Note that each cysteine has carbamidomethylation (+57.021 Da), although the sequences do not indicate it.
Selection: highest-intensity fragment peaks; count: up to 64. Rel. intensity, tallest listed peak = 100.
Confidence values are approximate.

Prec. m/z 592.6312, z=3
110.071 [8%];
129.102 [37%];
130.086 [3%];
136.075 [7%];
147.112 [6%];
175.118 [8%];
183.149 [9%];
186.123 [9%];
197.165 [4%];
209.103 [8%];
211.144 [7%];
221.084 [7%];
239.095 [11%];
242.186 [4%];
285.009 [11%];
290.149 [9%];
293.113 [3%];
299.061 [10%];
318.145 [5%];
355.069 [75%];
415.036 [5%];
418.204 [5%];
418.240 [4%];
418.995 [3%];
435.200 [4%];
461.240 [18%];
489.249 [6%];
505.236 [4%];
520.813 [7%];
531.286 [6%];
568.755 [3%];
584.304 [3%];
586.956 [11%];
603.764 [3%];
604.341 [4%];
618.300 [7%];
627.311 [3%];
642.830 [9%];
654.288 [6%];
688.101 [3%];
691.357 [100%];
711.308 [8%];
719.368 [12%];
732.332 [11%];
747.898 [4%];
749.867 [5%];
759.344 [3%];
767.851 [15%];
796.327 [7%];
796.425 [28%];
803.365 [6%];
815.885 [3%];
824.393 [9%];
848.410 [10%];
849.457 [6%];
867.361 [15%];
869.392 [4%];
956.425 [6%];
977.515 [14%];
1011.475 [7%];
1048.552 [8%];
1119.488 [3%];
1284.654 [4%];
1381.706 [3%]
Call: KLLNTSYSHNEGPGMK (0.99)
Mass error: +2.6 ppm
Protein: Leucine-rich repeats and immunoglobulin-like domains protein 3 (LRIG3, Q6UXM1)
Taxon: Homo sapiens
Precursor neutral mass: 1774.872 Da
Residues the ladder does not order: N10-E11, G12-G14
Assignments: 129.102 = y1-H2O; 767.851 = y14^2; 732.332 = y7; 586.956 = precursor-NH3^3; 824.393 = y15^2; 110.071 = immonium H; 711.308 = y13^2; 136.075 = immonium Y; 956.425 = y9; 654.288 = y12^2; 489.249 = y5; 147.112 = y1; 318.145 = y3-NH3; 749.867 = b14^2; 435.200 = y8^2; 242.186 = b2; 869.392 = y8; 759.344 = y14-NH3^2; 130.086 = y1-NH3; 815.885 = y15-NH3^2; 1119.488 = y10; 603.764 = y11^2

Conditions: Taxonomy: Homo sapiens. The sample: strain: U2OS; material: cells; genotype: overexpression of TMEM55B-GFP; extract: GFP immunoprecipitation, gel bands. Proteolysis was carried out with trypsin. Mass spectrometer: Orbitrap Fusion Lumos. Fragmentation method: HCD.